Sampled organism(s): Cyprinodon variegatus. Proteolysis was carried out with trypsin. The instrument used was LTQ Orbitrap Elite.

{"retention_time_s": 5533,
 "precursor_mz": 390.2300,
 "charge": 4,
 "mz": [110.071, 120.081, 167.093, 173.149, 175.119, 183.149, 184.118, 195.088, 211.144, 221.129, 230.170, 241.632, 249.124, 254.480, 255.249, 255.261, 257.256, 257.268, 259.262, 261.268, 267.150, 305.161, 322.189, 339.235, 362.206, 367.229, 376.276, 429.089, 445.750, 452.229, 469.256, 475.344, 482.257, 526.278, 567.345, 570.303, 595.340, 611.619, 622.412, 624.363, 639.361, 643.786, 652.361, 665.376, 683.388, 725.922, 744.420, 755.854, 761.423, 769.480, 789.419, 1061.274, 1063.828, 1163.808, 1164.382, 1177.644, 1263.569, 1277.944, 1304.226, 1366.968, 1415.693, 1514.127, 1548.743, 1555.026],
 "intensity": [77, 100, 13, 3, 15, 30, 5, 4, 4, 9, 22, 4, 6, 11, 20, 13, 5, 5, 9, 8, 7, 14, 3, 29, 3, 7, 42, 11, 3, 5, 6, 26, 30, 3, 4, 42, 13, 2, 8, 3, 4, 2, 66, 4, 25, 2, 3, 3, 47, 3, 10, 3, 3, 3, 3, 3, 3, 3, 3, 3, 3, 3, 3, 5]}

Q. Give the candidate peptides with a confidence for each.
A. (tmt)-HDLGHFFVK(tmt) (prob. 99%)

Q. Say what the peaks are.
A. H immonium (110.071) | F immonium (120.081) | int(GH-CO) (167.093) | b1^2 (184.118) | int(GH) (195.088) | whole tag (230.170) | b2^2 (241.632) | a1 (339.235) | b1 (367.229) | y1 (376.276) | y2 (475.344) | b2 (482.257) | a3 (567.345) | b3 (595.340) | y3 (622.412) | a4 (624.363) | b4 (652.361) | a5 (761.423) | y4 (769.480) | b5 (789.419)

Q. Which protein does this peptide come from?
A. Biliverdin reductase B (A0A3Q2E5V0), residues 180 to 188.

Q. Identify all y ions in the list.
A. y1, y2, y3 and y4.

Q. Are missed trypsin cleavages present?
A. None.

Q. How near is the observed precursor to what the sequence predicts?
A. A theoretical m/z of 390.2290 puts the error at +2.5 ppm.